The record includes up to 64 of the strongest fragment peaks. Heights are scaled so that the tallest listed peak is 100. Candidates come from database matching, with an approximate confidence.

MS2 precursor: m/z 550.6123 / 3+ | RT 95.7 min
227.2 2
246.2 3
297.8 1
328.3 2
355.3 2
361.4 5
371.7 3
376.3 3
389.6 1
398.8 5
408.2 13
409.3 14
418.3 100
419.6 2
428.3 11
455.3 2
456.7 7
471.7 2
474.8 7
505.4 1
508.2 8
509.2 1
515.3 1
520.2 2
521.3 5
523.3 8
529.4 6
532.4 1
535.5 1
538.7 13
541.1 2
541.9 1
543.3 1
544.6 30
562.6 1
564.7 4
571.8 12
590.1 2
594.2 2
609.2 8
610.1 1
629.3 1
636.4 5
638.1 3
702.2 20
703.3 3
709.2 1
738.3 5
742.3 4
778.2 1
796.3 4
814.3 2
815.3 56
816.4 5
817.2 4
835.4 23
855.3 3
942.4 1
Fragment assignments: 246.2 (y2), 408.2 (b5(2+)), 409.3 (y7-H2O(2+)), 418.3 (y7(2+)), 456.7 (b6(2+)), 474.8 (y8(2+)), 508.2 (y4), 509.2 (y4 13C), 521.3 (b7(2+)), 544.6 (parent-H2O(3+)), 571.8 (b8(2+)), 609.2 (y5), 610.1 (y5 13C), 636.4 (b9-H2O(2+)), 702.2 (b4), 703.3 (b4 13C), 815.3 (b5), 816.4 (b5 13C), 835.4 (y7)
Sequences that fit:
1) (+229.16)-EDIDLPETFDAR (99%)
Mods: a TMT 6/10/11-plex tag on the N-terminus | Calculated monoisotopic mass: 1648.8147 Da | Backbone bonds with an ion: 6 of 11 | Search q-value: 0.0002 | Taxon: Mus musculus | Observed mass: 1648.815 Da | Order not shown by the fragments: E1-D4, F9-D10, A11-R12

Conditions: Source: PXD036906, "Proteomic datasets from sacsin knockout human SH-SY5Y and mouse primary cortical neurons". The sample was taken from Mus musculus. Proteins were proteolysed with trypsin. The fragments were produced by CID. Expect fragment mass errors of up to 0.5 m/z.